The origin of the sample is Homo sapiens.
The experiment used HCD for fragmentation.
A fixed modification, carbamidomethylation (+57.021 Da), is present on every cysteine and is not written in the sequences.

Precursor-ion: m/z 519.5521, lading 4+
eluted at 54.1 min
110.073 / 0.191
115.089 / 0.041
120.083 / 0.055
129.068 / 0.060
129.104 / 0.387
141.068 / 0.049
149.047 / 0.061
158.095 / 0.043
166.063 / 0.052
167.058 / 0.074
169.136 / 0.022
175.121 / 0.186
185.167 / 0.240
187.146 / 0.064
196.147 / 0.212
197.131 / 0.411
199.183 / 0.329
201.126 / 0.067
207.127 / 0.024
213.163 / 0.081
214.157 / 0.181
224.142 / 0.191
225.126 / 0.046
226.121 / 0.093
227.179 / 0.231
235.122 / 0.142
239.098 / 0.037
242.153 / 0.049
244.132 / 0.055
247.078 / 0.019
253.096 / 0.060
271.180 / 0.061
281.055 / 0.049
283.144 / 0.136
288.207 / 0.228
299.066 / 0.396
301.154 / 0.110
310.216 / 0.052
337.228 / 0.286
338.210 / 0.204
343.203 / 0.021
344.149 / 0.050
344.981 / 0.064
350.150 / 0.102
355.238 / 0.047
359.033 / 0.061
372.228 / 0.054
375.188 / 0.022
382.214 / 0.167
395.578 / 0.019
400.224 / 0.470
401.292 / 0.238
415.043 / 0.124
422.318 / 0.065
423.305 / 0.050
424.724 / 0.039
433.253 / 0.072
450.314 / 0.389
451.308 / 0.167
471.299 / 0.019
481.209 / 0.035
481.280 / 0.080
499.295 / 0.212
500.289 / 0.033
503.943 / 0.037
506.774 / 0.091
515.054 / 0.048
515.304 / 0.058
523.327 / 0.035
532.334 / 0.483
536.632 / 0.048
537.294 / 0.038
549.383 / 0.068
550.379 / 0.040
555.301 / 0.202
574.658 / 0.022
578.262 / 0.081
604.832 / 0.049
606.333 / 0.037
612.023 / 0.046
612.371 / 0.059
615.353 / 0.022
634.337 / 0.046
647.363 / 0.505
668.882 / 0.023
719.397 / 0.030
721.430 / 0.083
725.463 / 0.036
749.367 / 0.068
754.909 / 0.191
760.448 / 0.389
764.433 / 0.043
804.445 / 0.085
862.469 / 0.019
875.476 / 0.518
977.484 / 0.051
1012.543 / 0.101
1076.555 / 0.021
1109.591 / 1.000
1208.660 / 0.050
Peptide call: QLLLVGDKVPHDLDMLLR
Confidence in the match: 99%
Lower-ranked matches: n/a
Modified residues: none
Monoisotopic mass: 2074.1609 Da
Precursor error: +8.9 ppm
Explained intensity: 71%
Bond coverage: 15 of 17
Protein match: Phospholipid transfer protein (PLTP, P55058)
Protein positions: 287-304
Organism: Homo sapiens
Fragment annotation:
110.073	Imm-H
158.095	y_1-NH3
169.136	internal VP-CO
175.121	y_1
185.167	internal LV-CO
197.131	internal VP
199.183	internal LL-CO
207.127	internal PH-CO
213.163	internal LV
214.157	a_2
224.142	b_2-H2O
225.126	b_2-NH3
227.179	internal LL
235.122	internal PH
242.153	b_2
244.132	internal DK
247.078	internal DM
253.096	internal HD
271.180	y_2-NH3
288.207	y_2
301.154	internal GDK
337.228	b_3-H2O
338.210	b_3-NH3
343.203	internal DKV
344.149	internal DLD
350.150	internal PHD
355.238	b_3
400.224	internal VGDK
401.292	y_3
450.314	b_4-H2O
481.209	internal HDLD
506.774	y_8²⁺
515.054	prec-H2O⁴⁺
515.304	y_4-NH3
523.327	b_10-H2O²⁺
532.334	y_4
536.632	y_14³⁺
549.383	b_5-H2O
555.301	y_9²⁺
578.262	internal PHDLD
604.832	y_10²⁺
612.023	y_16³⁺
647.363	y_5
668.882	y_11²⁺
721.430	b_7-H2O
754.909	y_13²⁺
760.448	y_6
804.445	y_14²⁺
875.476	y_7
1012.543	y_8
1109.591	y_9
1208.660	y_10